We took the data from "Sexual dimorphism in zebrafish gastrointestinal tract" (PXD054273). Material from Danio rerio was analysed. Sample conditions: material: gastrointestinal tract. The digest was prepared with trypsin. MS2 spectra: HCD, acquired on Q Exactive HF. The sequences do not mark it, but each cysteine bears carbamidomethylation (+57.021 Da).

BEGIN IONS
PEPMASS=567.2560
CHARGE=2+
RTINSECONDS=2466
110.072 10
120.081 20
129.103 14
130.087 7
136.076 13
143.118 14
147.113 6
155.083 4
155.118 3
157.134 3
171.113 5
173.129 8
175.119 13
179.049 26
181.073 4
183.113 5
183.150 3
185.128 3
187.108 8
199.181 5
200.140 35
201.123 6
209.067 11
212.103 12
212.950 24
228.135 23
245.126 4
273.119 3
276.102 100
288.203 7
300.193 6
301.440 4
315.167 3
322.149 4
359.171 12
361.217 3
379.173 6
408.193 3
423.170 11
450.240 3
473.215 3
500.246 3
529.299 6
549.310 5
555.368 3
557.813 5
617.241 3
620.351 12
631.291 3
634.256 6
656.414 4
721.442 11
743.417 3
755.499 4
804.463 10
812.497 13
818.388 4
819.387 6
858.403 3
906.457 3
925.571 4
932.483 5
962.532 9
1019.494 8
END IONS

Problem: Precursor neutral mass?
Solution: Mass (neutral) 1132.497 Da, computed as (m/z − 1.00728) × 2.

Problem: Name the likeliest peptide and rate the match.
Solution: NLSGQPNFPC
Reliability: near certain

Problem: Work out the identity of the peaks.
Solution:
120.08: immonium F
179.05: y1
200.14: a2
228.14: b2
273.12: int. SGQ
276.10: y2
315.17: b3
359.17: int. PNF
423.17: y3
500.25: b5
617.24: y5-17